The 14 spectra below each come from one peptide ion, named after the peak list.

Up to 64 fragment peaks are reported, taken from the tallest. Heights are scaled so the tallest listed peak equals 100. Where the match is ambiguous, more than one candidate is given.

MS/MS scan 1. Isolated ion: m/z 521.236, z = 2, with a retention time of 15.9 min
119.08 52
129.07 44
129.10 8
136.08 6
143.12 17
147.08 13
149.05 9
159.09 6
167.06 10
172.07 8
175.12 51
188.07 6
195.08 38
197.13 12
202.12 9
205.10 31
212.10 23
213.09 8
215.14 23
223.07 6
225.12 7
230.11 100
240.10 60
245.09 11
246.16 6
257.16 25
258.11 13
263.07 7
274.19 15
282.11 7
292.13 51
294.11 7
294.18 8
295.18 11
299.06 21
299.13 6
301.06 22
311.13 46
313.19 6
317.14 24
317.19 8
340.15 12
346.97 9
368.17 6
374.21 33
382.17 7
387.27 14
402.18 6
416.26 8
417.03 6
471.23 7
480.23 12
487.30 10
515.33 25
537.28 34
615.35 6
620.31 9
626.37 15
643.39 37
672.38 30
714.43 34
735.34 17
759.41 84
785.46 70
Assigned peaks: y1 +R 175.12, y2 +A 246.16, y3 +A 317.19, y4 +G 374.21, y5 +Y 537.28, y6-CH4SO 620.31, y7-CH4SO 735.34, b2-H2O 225.12, b3-H2O 340.15, a2 215.14, immonium Y 136.08
Putative peptide: ELDM(ox)YGAAR
ID confidence: probable
PTMs: oxidation on M4

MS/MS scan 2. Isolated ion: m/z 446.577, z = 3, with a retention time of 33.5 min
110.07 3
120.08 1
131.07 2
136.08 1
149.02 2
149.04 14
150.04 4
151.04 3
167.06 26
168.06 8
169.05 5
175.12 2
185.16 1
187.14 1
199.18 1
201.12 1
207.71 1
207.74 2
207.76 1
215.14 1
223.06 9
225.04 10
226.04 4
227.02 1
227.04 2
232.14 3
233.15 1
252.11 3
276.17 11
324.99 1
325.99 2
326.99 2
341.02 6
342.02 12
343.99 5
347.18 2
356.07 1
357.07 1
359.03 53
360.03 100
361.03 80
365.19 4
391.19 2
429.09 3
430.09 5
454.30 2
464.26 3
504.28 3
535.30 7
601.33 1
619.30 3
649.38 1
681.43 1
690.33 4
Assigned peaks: y1 +R 175.12, y2 +T 276.17, y3 +D 391.19, y4 +I 504.28, y5 +D 619.30, y6 +A 690.33, b2 +HN 252.11, b3 +I 365.19, b4 +V 464.26, b5 +A 535.30, b3-H2O 347.18, immonium H 110.07
Putative peptide: HNIVAIADIDTR
ID confidence: probable
PTMs: none

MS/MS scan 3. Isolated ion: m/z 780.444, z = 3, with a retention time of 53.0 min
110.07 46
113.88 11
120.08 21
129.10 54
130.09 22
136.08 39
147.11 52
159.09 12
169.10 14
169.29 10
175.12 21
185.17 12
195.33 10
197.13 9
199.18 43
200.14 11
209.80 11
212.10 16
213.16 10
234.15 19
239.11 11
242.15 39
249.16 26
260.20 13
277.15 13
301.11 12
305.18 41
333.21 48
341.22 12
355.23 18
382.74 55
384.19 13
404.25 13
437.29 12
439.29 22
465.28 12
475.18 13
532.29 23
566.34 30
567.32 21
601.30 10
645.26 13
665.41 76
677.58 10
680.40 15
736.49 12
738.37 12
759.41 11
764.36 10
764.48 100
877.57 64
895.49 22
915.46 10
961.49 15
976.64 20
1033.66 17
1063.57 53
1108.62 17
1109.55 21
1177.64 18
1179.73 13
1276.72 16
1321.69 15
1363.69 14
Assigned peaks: y1 +K 147.11, y2 +S 234.15, y3 +A 305.18, y4 +V 404.25, y5 +Y 567.32, y6 +I 680.40, y8 +SQ 895.49, y10 +PA 1063.57, y10²⁺ 532.29, y11 +N 1177.64, y13 +GE 1363.69, b6 566.34, b7 +V 665.41, b7²⁺ 333.21, b8 +V 764.48, b8²⁺ 382.74, b9 +L 877.57, b9²⁺ 439.29, b10 +V 976.64, b11 +G 1033.66, b13 +EN 1276.72, y1-H2O 129.10, y1-NH3 130.09, int. AP 169.10, int. VL-CO 185.17, int. NP 212.10, int. VL 213.16, int. QI 242.15, int. IY-CO 249.16, int. IY 277.15, int. GEN 301.11, int. GLAV 341.22, int. PASQ 384.19, immonium Y 136.08
Putative peptide: RAPGLAVVLVGENPASQIYVASK
ID confidence: secure
PTMs: none

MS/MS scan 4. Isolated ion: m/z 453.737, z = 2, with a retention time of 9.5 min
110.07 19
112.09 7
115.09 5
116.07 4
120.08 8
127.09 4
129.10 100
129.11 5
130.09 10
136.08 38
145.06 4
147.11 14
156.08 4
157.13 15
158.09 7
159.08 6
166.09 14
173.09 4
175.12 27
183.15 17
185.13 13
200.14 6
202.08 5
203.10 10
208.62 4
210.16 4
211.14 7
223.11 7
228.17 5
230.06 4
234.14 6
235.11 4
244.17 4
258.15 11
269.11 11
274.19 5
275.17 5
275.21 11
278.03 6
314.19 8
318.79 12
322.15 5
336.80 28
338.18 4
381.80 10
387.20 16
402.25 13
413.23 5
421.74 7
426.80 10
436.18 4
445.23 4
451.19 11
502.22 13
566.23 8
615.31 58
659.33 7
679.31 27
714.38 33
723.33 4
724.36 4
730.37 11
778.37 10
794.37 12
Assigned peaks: y1 +R 175.12, y2 +M(ox) 322.15, y3 +E 451.19, y4 +D 566.23, y5 +I 679.31, y6 +V 778.37, b2 +KV 228.17, y1-NH3 158.09, y2-CH4SO 258.15, y3-CH4SO 387.20, y4-CH4SO 502.22, y5-CH4SO 615.31, y6-CH4SO 714.38, b2-H2O 210.16, b2-NH3 211.14, precursor-CH4SO²⁺ 421.74, precursor-NH3²⁺ 445.23, immonium R-NH3 112.09, immonium R 129.11
Putative peptide: KVIDEM(ox)R
ID confidence: probable
PTMs: oxidation on M6

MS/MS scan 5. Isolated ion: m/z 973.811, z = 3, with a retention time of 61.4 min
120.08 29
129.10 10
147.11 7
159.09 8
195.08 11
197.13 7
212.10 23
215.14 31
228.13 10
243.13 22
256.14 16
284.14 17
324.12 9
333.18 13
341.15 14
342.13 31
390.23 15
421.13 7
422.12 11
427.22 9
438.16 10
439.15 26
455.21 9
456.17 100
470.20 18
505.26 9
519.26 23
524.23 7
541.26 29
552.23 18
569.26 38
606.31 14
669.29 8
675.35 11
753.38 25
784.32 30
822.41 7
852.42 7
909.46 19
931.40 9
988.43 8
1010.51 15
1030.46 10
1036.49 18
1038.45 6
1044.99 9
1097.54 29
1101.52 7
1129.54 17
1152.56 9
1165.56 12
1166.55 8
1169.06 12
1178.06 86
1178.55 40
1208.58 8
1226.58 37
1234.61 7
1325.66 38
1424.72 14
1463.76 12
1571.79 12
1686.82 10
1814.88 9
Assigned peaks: y1 +K 147.11, y3 +GE 333.18, y4 +W 519.26, y6 +GV 675.35, y7 +F 822.41, y10 +SQQ 1165.56, y17²⁺ 988.43, y18²⁺ +L 1044.99, y19²⁺ +L 1101.52, b2 +EL 243.13, y1-H2O 129.10, a2 215.14, immonium F 120.08, immonium W 159.09
Putative peptide: ELLNFTLLSDEDHQVSQQFGVWGEK
ID confidence: probable
PTMs: none

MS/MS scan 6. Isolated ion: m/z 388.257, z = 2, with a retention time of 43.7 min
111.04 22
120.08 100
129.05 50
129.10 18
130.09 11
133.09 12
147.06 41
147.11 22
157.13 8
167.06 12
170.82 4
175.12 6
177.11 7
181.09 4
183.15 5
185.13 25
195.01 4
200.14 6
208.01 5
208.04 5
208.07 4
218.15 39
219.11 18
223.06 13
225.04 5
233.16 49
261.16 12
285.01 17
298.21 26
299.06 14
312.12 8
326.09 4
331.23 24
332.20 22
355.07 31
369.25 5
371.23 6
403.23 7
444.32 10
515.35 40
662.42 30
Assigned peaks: y1 +K 147.11, y2 +A 218.15, y3 +L 331.23, y4 +L 444.32, y5 +A 515.35, y6 +F 662.42, b2 +LF 261.16, b3 +A 332.20, y1-H2O 129.10, y1-NH3 130.09, y2-H2O 200.14, a2 233.16, int. AL-CO 157.13, int. AL 185.13, int. FA 219.11, int. ALL 298.21, int. ALLA 369.25, immonium F 120.08
Putative peptide: LFALLAK
ID confidence: probable
PTMs: none

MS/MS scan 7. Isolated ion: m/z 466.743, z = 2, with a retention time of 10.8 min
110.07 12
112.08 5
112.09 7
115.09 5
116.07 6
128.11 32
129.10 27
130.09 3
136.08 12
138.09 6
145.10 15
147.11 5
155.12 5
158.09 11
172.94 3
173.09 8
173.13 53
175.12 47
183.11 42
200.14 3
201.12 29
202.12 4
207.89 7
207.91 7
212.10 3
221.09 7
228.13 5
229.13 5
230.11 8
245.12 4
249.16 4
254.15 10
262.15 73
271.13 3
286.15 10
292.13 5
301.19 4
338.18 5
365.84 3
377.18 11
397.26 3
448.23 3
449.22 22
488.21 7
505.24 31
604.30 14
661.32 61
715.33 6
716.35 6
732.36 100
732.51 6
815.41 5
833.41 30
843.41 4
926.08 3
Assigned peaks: y1 +R 175.12, y2 +S 262.15, y3 +D 377.18, y4 +Q 505.24, y5 +V 604.30, y6 +G 661.32, y7 +A 732.36, y8 +T 833.41, b2 +VT 201.12, y1-NH3 158.09, y2-NH3 245.12, y4-NH3 488.21, y7-NH3 715.33, y8-H2O 815.41, b2-H2O 183.11, b3-H2O 254.15, a2 173.13, int. TA-CO 145.10, int. TA 173.09, int. VQ-CO 200.14, int. TAG-H2O 212.10, int. VQ 228.13, int. TAG 230.11, immonium R-NH3 112.09
Putative peptide: VTAGVQDSR
ID confidence: secure
PTMs: none

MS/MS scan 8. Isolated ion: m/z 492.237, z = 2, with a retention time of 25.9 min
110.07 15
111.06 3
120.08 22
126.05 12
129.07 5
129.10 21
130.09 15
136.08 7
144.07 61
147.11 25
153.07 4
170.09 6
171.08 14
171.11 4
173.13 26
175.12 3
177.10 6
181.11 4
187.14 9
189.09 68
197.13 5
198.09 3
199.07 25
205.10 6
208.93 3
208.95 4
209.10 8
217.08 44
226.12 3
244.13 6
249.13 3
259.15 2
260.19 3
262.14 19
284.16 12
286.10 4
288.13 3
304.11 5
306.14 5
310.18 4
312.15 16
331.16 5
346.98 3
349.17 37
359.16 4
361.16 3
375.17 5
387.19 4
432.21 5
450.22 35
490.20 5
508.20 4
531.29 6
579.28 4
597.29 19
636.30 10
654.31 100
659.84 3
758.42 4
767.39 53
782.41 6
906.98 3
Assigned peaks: y1 +K 147.11, y2 +D 262.14, y3 +S 349.17, y4 +T 450.22, y5 +F 597.29, y6 +G 654.31, y7 +L 767.39, b2 +DT 217.08, b4 +LG 387.19, y1-H2O 129.10, y1-NH3 130.09, y2-H2O 244.13, y3-H2O 331.16, y4-H2O 432.21, y5-H2O 579.28, y6-H2O 636.30, b2-H2O 199.07, b3-H2O 312.15, a2 189.09, int. LG 171.11, int. GF-CO 177.10, int. GF 205.10, int. TSD-H2O 286.10, int. TSD 304.11, int. GFT 306.14, immonium F 120.08
Putative peptide: DTLGFTSDK
ID confidence: secure
PTMs: none

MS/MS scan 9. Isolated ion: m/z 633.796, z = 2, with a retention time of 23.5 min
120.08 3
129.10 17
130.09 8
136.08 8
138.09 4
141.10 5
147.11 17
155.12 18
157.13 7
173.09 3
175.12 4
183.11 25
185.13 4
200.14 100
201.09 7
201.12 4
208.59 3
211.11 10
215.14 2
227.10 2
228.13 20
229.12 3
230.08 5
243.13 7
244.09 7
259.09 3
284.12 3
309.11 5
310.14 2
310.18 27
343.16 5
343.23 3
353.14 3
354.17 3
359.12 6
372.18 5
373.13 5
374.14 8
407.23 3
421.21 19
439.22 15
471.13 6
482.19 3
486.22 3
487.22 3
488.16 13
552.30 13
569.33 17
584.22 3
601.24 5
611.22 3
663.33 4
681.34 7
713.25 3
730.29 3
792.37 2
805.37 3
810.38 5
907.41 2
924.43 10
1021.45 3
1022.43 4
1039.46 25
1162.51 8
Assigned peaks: y1 +K 147.11, y2 +Y 310.18, y3 +E 439.22, y4 +I 552.30, y5 +E 681.34, y6 +E 810.38, y7 +N 924.43, y8 +D 1039.46, b2 +NL 228.13, b3 +D 343.16, y1-H2O 129.10, y1-NH3 130.09, y3-H2O 421.21, y5-H2O 663.33, y6-H2O 792.37, y7-NH3 907.41, y8-H2O 1021.45, y8-NH3 1022.43, b2-NH3 211.11, a2 200.14, int. LD-CO 201.12, int. EI-CO 215.14, int. LD 229.12, int. DN 230.08, int. EI 243.13, int. NE 244.09, int. EE 259.09, int. EEI-H2O 354.17, int. DNE 359.12, int. EEI 372.18, int. NEE 373.13, int. NEEI 486.22, int. DNEE 488.16, immonium Y 136.08
Putative peptide: NLDNEEIEYK
ID confidence: secure
PTMs: none

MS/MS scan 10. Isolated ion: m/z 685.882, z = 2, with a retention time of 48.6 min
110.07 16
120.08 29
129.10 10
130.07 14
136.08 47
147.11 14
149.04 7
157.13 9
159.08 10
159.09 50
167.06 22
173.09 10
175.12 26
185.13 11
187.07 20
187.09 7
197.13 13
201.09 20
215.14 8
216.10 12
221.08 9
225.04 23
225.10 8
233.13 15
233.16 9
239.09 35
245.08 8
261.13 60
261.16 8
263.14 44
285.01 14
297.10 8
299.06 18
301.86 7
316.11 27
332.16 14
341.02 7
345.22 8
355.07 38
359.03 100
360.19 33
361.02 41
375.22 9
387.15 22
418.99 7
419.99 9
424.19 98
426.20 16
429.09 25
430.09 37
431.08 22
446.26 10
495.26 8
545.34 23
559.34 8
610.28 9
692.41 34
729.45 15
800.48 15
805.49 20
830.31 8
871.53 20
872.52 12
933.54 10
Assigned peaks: y1 +K 147.11, y3 +VE 375.22, y4 +A 446.26, y5 +L 559.34, y7 +GL 729.45, y8 +A 800.48, b2 +AD 187.07, b3 +E 316.11, b4 +A 387.15, y1-H2O 129.10, a2 159.08
Putative peptide: ADEAIAAGLLAVEK
ID confidence: probable
PTMs: none

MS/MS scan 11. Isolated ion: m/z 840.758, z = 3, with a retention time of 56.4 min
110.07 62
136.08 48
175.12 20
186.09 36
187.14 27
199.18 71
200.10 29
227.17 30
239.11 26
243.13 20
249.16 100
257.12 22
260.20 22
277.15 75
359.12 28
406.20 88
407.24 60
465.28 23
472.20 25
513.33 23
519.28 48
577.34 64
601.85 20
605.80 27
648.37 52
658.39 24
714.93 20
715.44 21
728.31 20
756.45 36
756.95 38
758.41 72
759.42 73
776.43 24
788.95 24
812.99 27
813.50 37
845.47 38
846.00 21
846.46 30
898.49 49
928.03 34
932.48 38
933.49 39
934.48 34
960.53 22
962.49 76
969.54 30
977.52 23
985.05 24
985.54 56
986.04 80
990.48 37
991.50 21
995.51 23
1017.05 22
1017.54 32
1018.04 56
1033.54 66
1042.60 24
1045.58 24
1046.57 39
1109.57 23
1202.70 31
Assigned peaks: y2 +LK 260.20, y3 +M(ox) 407.24, y5 +GI 577.34, y6 +A 648.37, y7 +Q 776.43, y9 +GE 962.49, y10 +A 1033.54, b2 +LY 277.15, b3 +E 406.20, b4 +L 519.28, b8 990.48, y9-CH4SO 898.49, y10-CH4SO 969.54, a2 249.16, int. ANA 257.12, int. DNE 359.12, int. IDNE 472.20, immonium Y 136.08
Putative peptide: LYELIDNEIANAQAGEQAGIM(ox)LK
ID confidence: secure
PTMs: oxidation on M21

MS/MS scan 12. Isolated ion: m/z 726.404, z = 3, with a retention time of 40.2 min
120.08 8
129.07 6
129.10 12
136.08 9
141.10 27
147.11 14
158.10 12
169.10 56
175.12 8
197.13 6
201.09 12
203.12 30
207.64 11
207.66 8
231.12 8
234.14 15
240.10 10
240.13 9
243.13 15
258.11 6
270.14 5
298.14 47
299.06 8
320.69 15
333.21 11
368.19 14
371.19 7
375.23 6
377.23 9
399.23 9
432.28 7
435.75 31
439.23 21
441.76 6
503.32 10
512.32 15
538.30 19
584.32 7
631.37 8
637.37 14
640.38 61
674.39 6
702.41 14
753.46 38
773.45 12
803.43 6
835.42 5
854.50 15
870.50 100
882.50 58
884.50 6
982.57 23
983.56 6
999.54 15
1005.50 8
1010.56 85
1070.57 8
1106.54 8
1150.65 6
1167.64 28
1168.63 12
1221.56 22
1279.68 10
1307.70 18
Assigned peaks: y1 +K 147.11, y2 +S 234.14, y3 +V 333.21, y4 +V 432.28, y5 +A 503.32, y6 +Q 631.37, y7 +A 702.41, y8 +A 773.45, y9 +P 870.50, y9²⁺ 435.75, y10 +E 999.54, y11 +A 1070.57, y12 +P 1167.64, y12²⁺ 584.32, b3 +RLE 399.23, b4 +L 512.32, b5 +Q 640.38, b5²⁺ 320.69, b6 +L 753.46, b6²⁺ 377.23, b7 +E 882.50, b7²⁺ 441.76, b8 +Q 1010.56, b11 +PAE 1307.70, y1-H2O 129.10, a7 854.50, a8 982.57, int. PA-CO 141.10, int. PA 169.10, int. AE 201.09, int. EQ-H2O 240.10, int. PAA 240.13, int. LE 243.13, int. EQ 258.11, int. PAE 298.14, int. PAAQ 368.19, int. ELQ 371.19, int. PAAQA 439.23, int. PAAQAV 538.30
Putative peptide: RLELQLEQPAEPAAQAVVSK
ID confidence: secure
PTMs: none

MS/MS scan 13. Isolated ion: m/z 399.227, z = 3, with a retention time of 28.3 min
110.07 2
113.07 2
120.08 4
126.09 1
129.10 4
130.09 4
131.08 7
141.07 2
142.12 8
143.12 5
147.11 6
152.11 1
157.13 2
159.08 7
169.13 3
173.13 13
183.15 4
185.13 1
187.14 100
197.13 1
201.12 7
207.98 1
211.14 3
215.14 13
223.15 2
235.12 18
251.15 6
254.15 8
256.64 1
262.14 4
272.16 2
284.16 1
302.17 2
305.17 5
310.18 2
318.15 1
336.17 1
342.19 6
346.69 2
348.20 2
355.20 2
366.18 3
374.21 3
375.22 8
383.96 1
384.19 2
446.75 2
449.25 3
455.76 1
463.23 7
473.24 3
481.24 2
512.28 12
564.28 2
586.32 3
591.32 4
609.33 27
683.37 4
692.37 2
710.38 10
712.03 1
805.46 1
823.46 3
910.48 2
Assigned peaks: y1 +K 147.11, y2 +D 262.14, y3 +L 375.22, y4 +H 512.28, y4²⁺ 256.64, y5 +P 609.33, y5²⁺ 305.17, y6 +T 710.38, y7 +L 823.46, y8 +S 910.48, y8²⁺ 455.76, b2 +TI 215.14, y1-H2O 129.10, y1-NH3 130.09, y5-H2O 591.32, y6-H2O 692.37, y6-H2O²⁺ 346.69, y7-H2O 805.46, y8-H2O²⁺ 446.75, b2-H2O 197.13, b4-H2O 355.20, a2 187.14, int. AS-CO 131.08, int. AS-H2O 141.07, int. IA-CO 157.13, int. AS 159.08, int. SL-CO 173.13, int. IA 185.13, int. SL 201.12, int. HL-CO 223.15, int. PH 235.12, int. HL 251.15, int. IAS-H2O 254.15, int. IAS 272.16, int. SLT-H2O 284.16, int. SLT 302.17, int. TPH-H2O 318.15, int. TPH 336.17, int. PHL 348.20, int. HLD 366.18, int. LTPH 449.25, int. PHLD 463.23, immonium H 110.07
Putative peptide: TIASLTPHLDK
ID confidence: secure
PTMs: none

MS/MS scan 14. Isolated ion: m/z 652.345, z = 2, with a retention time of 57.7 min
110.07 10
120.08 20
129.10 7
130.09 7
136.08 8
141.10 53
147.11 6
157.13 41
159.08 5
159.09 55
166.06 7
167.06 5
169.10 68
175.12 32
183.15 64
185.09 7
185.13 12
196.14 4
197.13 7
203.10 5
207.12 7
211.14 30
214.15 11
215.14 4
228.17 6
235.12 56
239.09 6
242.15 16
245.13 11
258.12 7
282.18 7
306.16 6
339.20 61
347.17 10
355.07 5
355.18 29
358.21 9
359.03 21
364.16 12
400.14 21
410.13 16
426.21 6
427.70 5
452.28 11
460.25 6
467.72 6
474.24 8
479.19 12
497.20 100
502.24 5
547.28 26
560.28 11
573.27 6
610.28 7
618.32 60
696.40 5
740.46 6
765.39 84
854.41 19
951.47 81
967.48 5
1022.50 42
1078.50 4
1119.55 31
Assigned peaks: y1 +R 175.12, y3 +GD 347.17, y4 +L 460.25, y5 +S 547.28, y6 +A 618.32, y7 +F 765.39, y8 +W 951.47, y9 +A 1022.50, y10 +P 1119.55, y10²⁺ 560.28, b2 +AL 185.13, b3 +P 282.18, y8-NH3²⁺ 467.72, a2 157.13, int. PAW 355.18, int. PAWF 502.24, immonium F 120.08, immonium W 159.09
Putative peptide: ALPAWFASLGDR
ID confidence: secure
PTMs: none

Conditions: The digest was prepared with trypsin. Acquired on Q Exactive with HCD.